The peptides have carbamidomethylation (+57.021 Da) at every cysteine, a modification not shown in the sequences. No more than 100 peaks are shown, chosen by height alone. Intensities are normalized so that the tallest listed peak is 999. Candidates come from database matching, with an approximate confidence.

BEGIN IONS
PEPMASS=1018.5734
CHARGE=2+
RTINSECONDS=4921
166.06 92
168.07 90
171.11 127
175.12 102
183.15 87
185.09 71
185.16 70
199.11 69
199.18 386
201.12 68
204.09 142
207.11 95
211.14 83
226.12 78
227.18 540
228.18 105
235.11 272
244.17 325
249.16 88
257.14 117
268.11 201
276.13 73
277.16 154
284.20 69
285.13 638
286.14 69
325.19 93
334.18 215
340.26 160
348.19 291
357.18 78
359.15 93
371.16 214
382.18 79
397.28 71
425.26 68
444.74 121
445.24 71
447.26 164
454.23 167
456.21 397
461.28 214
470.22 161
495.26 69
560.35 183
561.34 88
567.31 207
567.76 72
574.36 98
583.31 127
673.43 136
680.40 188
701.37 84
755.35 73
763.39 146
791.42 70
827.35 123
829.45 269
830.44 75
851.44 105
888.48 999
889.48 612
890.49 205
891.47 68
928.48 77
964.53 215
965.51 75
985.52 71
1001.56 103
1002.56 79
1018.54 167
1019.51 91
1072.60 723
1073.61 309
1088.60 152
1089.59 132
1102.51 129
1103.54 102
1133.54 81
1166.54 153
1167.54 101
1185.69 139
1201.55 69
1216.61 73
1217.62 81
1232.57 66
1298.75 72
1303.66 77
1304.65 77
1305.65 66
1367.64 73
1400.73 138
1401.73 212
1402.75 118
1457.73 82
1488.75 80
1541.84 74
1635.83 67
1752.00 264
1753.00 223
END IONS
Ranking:
1) FHPLNELIPLVYIQDPK	60%
2) something unlisted	40%
Fragment matches:
244.17	y2
763.39	y6
1072.60	y9
1185.69	y10
1541.84	y13
1752.00	y15
285.13	b2
495.26	b4
851.44	b7
964.53	b8
470.22	y4-17
583.31	y5-17
888.48	b15-17^2
257.14	a2
325.19	int(PLN)
357.18	int(LNE)
454.23	int(PLNE)
567.31	int(PLNEL)
680.40	int(PLNELI)
286.14	b2+i
1073.61	y9+i
1753.00	y15+i

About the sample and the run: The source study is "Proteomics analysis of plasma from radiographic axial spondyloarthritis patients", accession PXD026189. Organism: Homo sapiens. Sample details: material: depleted plasma; treatment: adalimumab; clinical group: axial spondyloarthritis, non-responder. The protein sample was treated with trypsin for digestion. Data acquired on Q Exactive HF.